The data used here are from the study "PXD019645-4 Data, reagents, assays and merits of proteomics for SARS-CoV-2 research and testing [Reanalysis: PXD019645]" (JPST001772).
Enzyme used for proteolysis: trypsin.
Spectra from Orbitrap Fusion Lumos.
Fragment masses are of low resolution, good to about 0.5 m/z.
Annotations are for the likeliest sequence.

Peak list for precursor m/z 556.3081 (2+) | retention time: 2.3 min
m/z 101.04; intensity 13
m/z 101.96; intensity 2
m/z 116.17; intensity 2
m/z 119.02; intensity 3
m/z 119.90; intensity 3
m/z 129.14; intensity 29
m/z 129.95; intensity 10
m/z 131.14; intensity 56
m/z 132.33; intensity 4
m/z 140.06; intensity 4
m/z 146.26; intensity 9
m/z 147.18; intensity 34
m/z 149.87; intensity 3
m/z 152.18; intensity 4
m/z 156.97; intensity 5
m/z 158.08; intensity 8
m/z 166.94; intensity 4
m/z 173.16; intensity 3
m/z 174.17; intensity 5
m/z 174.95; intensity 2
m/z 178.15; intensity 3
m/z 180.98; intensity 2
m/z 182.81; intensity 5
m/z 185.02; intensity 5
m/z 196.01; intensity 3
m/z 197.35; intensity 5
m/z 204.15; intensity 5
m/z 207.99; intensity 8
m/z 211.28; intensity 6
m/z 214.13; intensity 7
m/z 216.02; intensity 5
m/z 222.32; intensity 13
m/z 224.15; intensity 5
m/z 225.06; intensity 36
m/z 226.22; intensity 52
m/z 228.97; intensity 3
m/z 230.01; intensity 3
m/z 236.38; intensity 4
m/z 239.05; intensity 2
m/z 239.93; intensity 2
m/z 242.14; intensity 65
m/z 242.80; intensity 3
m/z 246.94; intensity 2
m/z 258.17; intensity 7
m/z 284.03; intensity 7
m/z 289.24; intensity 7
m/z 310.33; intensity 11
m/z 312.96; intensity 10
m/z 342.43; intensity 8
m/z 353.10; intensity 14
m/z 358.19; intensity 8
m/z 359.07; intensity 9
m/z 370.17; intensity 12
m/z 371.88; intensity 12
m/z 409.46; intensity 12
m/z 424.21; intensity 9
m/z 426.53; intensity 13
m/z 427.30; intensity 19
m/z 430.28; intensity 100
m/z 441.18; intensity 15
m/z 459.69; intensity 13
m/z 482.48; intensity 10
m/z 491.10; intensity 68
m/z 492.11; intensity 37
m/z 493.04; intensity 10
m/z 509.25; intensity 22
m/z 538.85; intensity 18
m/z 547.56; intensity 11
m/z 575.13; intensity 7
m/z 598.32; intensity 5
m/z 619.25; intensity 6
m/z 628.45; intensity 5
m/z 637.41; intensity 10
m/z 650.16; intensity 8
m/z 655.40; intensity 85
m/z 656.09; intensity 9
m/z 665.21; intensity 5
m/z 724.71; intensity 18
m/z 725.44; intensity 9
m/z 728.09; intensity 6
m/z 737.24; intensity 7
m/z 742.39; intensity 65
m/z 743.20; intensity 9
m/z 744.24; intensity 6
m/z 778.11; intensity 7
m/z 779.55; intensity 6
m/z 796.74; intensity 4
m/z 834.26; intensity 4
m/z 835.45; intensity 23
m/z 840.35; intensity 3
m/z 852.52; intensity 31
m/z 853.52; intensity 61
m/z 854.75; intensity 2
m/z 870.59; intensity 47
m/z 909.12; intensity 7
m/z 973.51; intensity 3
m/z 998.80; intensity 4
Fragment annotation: 129.14 = y1-H2O, 147.18 = y1, 214.13 = a2, 224.15 = b2-H2O, 225.06 = b2-NH3, 242.14 = b2, 258.17 = y2-H2O, 353.10 = b3-NH3, 370.17 = b3, 371.88 = y7++, 430.28 = y4, 547.56 = parent-H2O++, 637.41 = y6-H2O, 655.40 = y6, 725.44 = y7-NH3, 742.39 = y7, 743.20 = y7 M+1, 779.55 = b7, 853.52 = y8-NH3, 870.59 = y8
Proposed peptides: {"LQQSPKPGEK": "confident, 99%"}
Formula: C48H82N14O16; Monoisotopic mass: 1110.6033 Da; Precursor error: -1.5 ppm; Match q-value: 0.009; Neutral mass: 1110.602 Da; Residues the ladder does not order: L1-Q2, P5-K6, G8-E9